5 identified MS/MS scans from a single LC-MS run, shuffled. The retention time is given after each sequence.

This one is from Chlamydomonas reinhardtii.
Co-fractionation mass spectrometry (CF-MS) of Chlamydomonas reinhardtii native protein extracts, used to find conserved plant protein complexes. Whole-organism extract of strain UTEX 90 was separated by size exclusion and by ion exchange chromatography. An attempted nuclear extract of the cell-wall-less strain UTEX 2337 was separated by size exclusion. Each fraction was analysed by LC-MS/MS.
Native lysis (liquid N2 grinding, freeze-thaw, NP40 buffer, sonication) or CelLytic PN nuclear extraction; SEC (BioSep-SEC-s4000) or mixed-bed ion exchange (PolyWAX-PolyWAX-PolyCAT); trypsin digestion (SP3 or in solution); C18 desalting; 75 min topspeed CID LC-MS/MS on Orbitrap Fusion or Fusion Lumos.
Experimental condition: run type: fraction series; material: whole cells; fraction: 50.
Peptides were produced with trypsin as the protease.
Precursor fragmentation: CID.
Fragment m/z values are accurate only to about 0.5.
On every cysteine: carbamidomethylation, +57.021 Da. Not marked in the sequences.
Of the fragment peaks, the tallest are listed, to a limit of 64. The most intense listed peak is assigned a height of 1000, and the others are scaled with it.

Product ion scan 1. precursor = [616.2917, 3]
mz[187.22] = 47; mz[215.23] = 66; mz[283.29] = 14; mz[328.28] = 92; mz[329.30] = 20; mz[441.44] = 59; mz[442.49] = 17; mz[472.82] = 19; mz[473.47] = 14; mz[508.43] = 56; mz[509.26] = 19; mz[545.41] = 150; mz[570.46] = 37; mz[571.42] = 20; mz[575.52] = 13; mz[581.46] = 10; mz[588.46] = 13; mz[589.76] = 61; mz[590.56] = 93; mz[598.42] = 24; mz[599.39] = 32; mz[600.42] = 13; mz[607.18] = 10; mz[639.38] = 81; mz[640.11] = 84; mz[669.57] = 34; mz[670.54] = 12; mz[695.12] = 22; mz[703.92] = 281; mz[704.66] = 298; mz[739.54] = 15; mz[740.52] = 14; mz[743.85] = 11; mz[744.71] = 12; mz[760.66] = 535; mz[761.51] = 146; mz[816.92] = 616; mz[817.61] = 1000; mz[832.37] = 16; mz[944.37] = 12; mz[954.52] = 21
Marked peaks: 508.43 [y8^2+]; 589.76 [y9^2+ +Y]; 639.38 [y10^2+ +V]; 703.92 [y11^2+ +E]; 760.66 [y12^2+ +L]; 816.92 [y13^2+ +L]; 545.41 [y13^3+]; 215.23 [b2 +DV]; 328.28 [b3 +L]; 441.44 [b4 +L]; 570.46 [b5 +E]; 669.57 [b6 +V]; 695.12 [y11-18^2+]; 187.22 [a2]; 442.49 [b4 isotope]; 670.54 [b6 isotope]
Candidate: DVLLEVYAPWCGHCK
Probability: 0.99
RT: 51.8 min

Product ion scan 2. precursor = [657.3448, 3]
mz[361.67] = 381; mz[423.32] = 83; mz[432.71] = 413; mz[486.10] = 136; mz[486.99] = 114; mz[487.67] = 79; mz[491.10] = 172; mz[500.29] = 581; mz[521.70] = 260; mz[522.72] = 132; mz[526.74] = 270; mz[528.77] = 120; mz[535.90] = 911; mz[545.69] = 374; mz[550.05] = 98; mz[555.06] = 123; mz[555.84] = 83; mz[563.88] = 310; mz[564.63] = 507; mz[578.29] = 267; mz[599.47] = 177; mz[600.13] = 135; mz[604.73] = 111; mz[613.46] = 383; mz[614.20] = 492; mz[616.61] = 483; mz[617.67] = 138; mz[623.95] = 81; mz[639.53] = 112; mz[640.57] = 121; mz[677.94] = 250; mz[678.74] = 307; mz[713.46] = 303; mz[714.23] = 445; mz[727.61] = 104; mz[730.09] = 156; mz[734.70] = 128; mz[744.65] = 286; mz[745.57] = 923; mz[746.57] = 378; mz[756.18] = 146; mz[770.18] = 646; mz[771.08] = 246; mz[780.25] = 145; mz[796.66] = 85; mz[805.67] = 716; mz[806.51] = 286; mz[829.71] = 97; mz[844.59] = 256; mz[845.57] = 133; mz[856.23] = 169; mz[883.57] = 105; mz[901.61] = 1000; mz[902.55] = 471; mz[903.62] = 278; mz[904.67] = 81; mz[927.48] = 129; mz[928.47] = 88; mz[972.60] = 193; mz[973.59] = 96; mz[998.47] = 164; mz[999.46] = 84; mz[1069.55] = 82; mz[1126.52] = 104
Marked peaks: 361.67 [y3 +TLK]; 432.71 [y4 +A]; 545.69 [y5 +I]; 616.61 [y6 +A]; 745.57 [y7 +E]; 901.61 [y9 +GV]; 563.88 [b12^2+]; 613.46 [b13^2+ +V]; 713.46 [b15^2+ +EA]; 770.18 [b16^2+ +I]; 805.67 [b17^2+ +A]; 856.23 [b18^2+ +T]; 604.73 [b13-18^2+]; 526.74 [b11-18^2+ or b5]; 617.67 [y6 isotope]; 746.57 [y7 isotope]; 902.55 [y9 isotope]
Candidate: SMIGHCLGAAAGVEAIATLK
Probability: 0.99
RT: 49.3 min

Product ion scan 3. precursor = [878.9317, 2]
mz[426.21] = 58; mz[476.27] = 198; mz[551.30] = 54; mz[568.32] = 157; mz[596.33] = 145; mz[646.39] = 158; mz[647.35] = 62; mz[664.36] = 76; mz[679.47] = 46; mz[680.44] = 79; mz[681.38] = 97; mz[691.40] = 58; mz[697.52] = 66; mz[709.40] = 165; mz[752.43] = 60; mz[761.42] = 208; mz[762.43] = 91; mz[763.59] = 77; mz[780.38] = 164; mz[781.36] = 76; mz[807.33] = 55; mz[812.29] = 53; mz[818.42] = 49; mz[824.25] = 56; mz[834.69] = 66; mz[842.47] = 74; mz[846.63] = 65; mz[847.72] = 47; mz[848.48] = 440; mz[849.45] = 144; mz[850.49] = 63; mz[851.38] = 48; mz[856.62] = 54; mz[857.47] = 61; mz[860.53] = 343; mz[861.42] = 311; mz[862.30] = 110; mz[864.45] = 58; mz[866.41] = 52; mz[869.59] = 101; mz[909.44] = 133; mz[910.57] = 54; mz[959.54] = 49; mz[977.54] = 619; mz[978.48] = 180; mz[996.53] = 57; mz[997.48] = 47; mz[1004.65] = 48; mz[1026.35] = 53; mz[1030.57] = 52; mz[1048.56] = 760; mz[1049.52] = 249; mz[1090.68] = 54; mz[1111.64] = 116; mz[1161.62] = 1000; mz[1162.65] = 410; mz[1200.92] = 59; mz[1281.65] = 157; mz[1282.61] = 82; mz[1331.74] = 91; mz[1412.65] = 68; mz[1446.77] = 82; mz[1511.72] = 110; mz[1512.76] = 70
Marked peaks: 476.27 [y4]; 646.39 [y6 +GI]; 761.42 [y7 +D]; 848.48 [y8 +S]; 977.54 [y9 +E]; 1048.56 [y10 +A]; 1161.62 [y11 +L]; 1331.74 [y13 +GI]; 1446.77 [y14 +D]; 426.21 [b3 +YFD]; 596.33 [b5 +GI]; 709.40 [b6 +L]; 780.38 [b7 +A]; 909.44 [b8 +E]; 996.53 [b9 +S]; 1111.64 [b10 +D]; 1281.65 [b12 +GI]; 1412.65 [b13 +M]; 1511.72 [b14 +V]; 959.54 [y9-18]; 1030.57 [y10-18]; 691.40 [b6-18]; 568.32 [a5]; 681.38 [a6]; 752.43 [a7]; 647.35 [y6 isotope]; 781.36 [b7 isotope]; 849.45 [y8 isotope]; 910.57 [b8 isotope]; 1049.52 [y10 isotope]; 1162.65 [y11 isotope]; 1282.61 [b12 isotope]; 1512.76 [b14 isotope]
Candidate: YFDGILAESDGIMVAR
Probability: 0.99
RT: 54.2 min

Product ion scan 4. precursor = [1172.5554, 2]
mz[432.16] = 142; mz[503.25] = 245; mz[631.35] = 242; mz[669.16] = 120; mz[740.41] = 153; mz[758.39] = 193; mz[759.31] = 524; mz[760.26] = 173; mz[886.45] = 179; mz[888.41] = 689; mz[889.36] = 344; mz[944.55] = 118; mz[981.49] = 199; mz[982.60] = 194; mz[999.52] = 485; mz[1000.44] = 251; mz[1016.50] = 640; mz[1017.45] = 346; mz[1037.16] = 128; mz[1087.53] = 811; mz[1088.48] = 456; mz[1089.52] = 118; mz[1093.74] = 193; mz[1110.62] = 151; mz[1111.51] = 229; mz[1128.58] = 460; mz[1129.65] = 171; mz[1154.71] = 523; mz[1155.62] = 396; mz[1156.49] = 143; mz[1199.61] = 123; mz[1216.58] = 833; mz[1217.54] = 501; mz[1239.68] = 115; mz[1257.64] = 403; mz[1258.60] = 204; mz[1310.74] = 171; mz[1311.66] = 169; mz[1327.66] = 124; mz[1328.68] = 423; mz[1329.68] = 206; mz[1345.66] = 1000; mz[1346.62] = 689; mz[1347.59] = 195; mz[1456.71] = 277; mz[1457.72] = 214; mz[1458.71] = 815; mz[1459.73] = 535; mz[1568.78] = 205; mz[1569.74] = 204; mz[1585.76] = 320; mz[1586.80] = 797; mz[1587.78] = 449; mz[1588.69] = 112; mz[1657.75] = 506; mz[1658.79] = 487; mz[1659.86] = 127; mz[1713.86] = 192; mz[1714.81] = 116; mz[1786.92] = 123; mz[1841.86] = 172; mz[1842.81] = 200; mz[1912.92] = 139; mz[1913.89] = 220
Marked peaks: 432.16 [y4]; 503.25 [y5 +A]; 631.35 [y6 +Q]; 759.31 [y7 +Q]; 888.41 [y8 +E]; 1016.50 [y9 +Q]; 1087.53 [y10 +A]; 1216.58 [y11 +E]; 1345.66 [y12 +E]; 1458.71 [y13 +L]; 1586.80 [y14 +Q]; 1657.75 [y15 +A]; 1037.16 [y19^2+]; 1093.74 [y20^2+ +L]; 758.39 [b8]; 886.45 [b9 +Q]; 999.52 [b10 +L]; 1128.58 [b11 +E]; 1257.64 [b12 +E]; 1328.68 [b13 +A]; 1456.71 [b14 +Q]; 1585.76 [b15 +E]; 1713.86 [b16 +Q]; 1841.86 [b17 +Q]; 1912.92 [b18 +A]; 1199.61 [y11-17]; 1327.66 [y12-18]; 740.41 [b8-18]; 981.49 [b10-18]; 1110.62 [b11-18]; 1111.51 [b11-17]; 1239.68 [b12-18]; 1310.74 [b13-18]; 1568.78 [y14-18 or b15-17]; 760.26 [y7 isotope]; 889.36 [y8 isotope]; 1000.44 [b10 isotope]; 1017.45 [y9 isotope]; 1088.48 [y10 isotope]; 1129.65 [b11 isotope]; 1217.54 [y11 isotope]; 1258.60 [b12 isotope]; 1329.68 [b13 isotope]; 1346.62 [y12 isotope]; 1457.72 [b14 isotope]; 1459.73 [y13 isotope]; 1587.78 [y14 isotope]; 1658.79 [y15 isotope]; 1714.81 [b16 isotope]; 1842.81 [b17 isotope]
Candidate: SALADTQAQLEEAQEQQAEGAR
Probability: 0.99
RT: 43.0 min

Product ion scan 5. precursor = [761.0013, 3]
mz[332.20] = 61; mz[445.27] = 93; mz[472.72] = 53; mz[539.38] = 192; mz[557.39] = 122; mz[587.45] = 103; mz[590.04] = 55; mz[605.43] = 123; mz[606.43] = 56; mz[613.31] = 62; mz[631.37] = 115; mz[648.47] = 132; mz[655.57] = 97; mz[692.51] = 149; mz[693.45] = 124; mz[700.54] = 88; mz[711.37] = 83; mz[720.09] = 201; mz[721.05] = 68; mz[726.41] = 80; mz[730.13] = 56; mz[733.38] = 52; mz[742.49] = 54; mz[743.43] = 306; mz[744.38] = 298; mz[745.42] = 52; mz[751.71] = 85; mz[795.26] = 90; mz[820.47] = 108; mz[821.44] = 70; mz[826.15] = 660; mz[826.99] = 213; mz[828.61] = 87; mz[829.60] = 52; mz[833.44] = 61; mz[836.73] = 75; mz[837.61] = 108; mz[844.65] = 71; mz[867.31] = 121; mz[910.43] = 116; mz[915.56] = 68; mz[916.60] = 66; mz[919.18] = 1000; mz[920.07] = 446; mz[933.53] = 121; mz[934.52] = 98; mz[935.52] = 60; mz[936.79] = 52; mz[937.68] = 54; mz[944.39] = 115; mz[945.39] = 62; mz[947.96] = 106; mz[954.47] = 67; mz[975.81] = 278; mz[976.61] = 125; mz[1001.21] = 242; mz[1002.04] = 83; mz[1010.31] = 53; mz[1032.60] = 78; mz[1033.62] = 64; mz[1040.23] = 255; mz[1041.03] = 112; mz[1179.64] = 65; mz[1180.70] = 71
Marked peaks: 944.39 [y7]; 472.72 [y7^2+]; 590.04 [y9^2+ +YA]; 655.57 [y10^2+ +M]; 720.09 [y11^2+ +E]; 826.15 [y13^2+ +LV]; 919.18 [y14^2+ +W]; 975.81 [y15^2+ +L]; 1040.23 [y16^2+ +E]; 332.20 [b3 +SDE]; 445.27 [b4 +L]; 631.37 [b5 +W]; 726.41 [b6-18]; 954.47 [b8-18]; 945.39 [y7 isotope]
Candidate: SDELWLVEMYAPWCGHCK
Probability: 0.99
RT: 56.9 min